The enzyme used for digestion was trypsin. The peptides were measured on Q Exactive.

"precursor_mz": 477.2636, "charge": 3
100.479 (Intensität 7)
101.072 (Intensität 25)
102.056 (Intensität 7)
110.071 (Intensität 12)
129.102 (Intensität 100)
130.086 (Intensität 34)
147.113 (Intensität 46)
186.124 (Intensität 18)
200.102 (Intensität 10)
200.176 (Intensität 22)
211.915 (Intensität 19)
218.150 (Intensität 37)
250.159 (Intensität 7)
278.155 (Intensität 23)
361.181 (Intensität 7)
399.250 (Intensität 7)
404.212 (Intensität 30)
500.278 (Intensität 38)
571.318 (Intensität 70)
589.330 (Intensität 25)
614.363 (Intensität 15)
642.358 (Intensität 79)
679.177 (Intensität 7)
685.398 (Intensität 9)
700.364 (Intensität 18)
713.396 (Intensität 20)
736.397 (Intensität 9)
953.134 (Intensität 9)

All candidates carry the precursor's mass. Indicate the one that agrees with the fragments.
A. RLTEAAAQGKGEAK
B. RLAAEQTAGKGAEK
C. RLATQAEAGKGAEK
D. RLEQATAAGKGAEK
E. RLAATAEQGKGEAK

Chosen: A (RLTEAAAQGKGEAK). b and y ion matches: 9 for A, 3 for B, 3 for C, 3 for D and 5 for E.

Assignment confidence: firm, 99%
Marked peaks:
y1	147.113
y2	218.150
y4	404.212
y6	589.330
b3²⁺	186.124
b4	500.278
b5	571.318
b6	642.358
b7	713.396
y1-H2O	129.102
y1-NH3	130.086
y7-NH3	700.364
a6	614.363
a7	685.398
internal AQ	200.102
imm(Q)	101.072
imm(E)	102.056